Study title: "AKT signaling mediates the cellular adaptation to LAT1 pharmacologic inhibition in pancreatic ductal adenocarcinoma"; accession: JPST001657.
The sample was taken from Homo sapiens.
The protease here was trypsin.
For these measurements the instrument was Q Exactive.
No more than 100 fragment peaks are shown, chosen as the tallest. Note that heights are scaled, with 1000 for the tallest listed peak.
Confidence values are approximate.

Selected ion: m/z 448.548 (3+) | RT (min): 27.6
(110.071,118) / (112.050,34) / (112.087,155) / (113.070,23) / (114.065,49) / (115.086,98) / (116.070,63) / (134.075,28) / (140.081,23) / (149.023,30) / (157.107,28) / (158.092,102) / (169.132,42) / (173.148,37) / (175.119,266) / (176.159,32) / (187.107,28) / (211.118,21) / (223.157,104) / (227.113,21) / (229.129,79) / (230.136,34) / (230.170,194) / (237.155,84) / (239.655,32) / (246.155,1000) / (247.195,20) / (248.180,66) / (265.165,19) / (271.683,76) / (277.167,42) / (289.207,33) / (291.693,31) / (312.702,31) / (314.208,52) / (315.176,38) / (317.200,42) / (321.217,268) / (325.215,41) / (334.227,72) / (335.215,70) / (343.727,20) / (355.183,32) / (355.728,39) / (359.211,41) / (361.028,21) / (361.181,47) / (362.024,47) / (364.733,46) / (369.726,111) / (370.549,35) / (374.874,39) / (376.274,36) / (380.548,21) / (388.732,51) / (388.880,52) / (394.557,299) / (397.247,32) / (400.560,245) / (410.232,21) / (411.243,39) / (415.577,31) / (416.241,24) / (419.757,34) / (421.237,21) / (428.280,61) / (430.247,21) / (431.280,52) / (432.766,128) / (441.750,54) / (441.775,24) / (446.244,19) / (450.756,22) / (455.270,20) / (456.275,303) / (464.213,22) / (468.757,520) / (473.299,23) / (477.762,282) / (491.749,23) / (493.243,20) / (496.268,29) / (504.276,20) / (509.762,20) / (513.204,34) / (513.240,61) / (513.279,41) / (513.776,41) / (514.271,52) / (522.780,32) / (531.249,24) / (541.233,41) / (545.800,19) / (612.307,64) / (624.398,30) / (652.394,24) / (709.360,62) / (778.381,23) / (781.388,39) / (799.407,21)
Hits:
1. (tmt)-SRPVS(ph)M(ox)DAR: near certain
Calculated monoisotopic mass: 1342.6267 Da
Share of listed intensity explained: 36%
Bond coverage: 6 of 8
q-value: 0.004
Species: Homo sapiens
Peaks accounted for: 112.087 [immonium R-NH3], 157.107 [y1-H2O], 158.092 [y1-NH3], 175.119 [y1], 229.129 [y2-NH3], 230.170 [intact tag], 237.155 [b2²⁺], 246.155 [y2], 277.167 [b3-NH3²⁺], 289.207 [a1], 317.200 [b1], 335.215 [b4²⁺], 361.181 [y3], 369.726 [b5-H3PO4²⁺], 456.275 [b2-NH3], 473.299 [b2], 541.233 [b7-NH3²⁺], 652.394 [b4-NH3]